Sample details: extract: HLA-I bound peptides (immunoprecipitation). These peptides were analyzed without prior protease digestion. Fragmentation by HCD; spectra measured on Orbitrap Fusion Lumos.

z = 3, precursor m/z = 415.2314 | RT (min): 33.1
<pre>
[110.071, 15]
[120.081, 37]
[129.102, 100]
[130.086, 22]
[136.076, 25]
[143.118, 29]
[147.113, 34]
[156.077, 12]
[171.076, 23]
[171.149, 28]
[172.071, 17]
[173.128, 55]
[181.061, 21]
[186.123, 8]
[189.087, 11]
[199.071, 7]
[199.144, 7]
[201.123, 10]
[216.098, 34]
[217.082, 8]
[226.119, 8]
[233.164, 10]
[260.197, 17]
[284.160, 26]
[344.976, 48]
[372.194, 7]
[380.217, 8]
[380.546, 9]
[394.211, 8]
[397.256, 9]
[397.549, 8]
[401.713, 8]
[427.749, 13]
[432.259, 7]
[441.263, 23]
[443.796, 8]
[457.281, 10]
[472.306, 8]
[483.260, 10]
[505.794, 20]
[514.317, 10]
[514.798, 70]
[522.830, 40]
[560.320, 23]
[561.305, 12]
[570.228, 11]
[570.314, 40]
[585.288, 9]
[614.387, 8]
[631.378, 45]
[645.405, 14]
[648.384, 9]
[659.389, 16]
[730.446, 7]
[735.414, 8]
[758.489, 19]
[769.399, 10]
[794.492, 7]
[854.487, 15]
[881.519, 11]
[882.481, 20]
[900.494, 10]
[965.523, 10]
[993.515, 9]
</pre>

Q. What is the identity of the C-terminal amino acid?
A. The residue is lysine (K).

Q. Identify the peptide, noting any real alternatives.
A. {"SQFSSRKYLK": "confident, 99%"}

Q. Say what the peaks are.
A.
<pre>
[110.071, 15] ?
[120.081, 37] immonium F
[129.102, 100] y1-H2O
[130.086, 22] y1-NH3
[136.076, 25] immonium Y
[143.118, 29] ?
[147.113, 34] y1
[156.077, 12] ?
[171.076, 23] ?
[171.149, 28] ?
[172.071, 17] ?
[173.128, 55] ?
[181.061, 21] ?
[186.123, 8] ?
[189.087, 11] ?
[199.071, 7] b2-NH3
[199.144, 7] ?
[201.123, 10] ?
[216.098, 34] b2
[217.082, 8] ?
[226.119, 8] ?
[233.164, 10] ?
[260.197, 17] y2
[284.160, 26] ?
[344.976, 48] ?
[372.194, 7] ?
[380.217, 8] ?
[380.546, 9] ?
[394.211, 8] ?
[397.256, 9] ?
[397.549, 8] ?
[401.713, 8] ?
[427.749, 13] ?
[432.259, 7] y7-H2O^2
[441.263, 23] y7^2
[443.796, 8] ?
[457.281, 10] ?
[472.306, 8] ?
[483.260, 10] ?
[505.794, 20] y8-H2O^2
[514.317, 10] ?
[514.798, 70] y8^2
[522.830, 40] ?
[560.320, 23] ?
[561.305, 12] ?
[570.228, 11] ?
[570.314, 40] y9-NH3^2
[585.288, 9] ?
[614.387, 8] ?
[631.378, 45] ?
[645.405, 14] ?
[648.384, 9] ?
[659.389, 16] ?
[730.446, 7] ?
[735.414, 8] ?
[758.489, 19] ?
[769.399, 10] ?
[794.492, 7] y6
[854.487, 15] ?
[881.519, 11] y7
[882.481, 20] ?
[900.494, 10] ?
[965.523, 10] ?
[993.515, 9] ?
</pre>

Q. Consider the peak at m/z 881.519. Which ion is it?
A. m/z 881.519 corresponds to y7, i.e. the last 7 residues (SSRKYLK), charge 1+.

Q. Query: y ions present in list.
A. y1, y2, y6, y7 and y8.

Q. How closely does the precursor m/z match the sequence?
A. Theory gives m/z 415.2313; the error is then +0.2 ppm.